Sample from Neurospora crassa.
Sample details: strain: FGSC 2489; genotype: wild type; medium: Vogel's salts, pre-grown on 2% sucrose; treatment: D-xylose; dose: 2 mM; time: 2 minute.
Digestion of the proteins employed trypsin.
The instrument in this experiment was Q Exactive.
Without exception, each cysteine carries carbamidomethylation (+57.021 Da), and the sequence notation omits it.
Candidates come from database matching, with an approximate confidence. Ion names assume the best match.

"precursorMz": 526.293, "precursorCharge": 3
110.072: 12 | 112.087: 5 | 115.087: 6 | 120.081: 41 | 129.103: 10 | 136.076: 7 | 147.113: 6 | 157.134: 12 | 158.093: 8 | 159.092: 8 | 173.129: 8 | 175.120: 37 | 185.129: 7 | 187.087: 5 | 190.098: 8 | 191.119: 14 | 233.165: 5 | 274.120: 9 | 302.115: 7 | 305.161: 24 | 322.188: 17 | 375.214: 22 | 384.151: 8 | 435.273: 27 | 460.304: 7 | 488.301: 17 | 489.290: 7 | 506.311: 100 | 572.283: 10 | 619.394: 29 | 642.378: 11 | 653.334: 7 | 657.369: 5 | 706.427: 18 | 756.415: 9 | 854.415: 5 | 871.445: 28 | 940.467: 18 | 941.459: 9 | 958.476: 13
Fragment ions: 112.087 [imm(R-NH3)], 120.081 [imm(F)], 157.134 [IA-CO internal], 158.093 [y1-NH3], 175.120 [y1], 185.129 [IA internal], 191.119 [a2], 305.161 [y2-NH3], 322.188 [y2], 375.214 [b3], 384.151 [PGND internal], 435.273 [y3], 460.304 [a4], 488.301 [b4], 506.311 [y4], 619.394 [y5], 642.378 [b6], 706.427 [y6], 756.415 [b7], 854.415 [b8-NH3], 871.445 [b8], 940.467 [b9-H2O], 941.459 [b9-NH3], 958.476 [b9]
ID: AFRLPGNDSIAIFR
Confidence in the match: high
PTMs: none
Formula: C72H113N21O19
Calculated mass: 1575.8522 Da
Cleavages seen: 10 of 13
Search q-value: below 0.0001
Source protein: Branched-chain-amino-acid aminotransferase (NCU00792, Q7SFT9)
Position in protein: 71-84
Neutral mass: 1575.857 Da
Residues the ladder does not order: A1-R3, P5-G6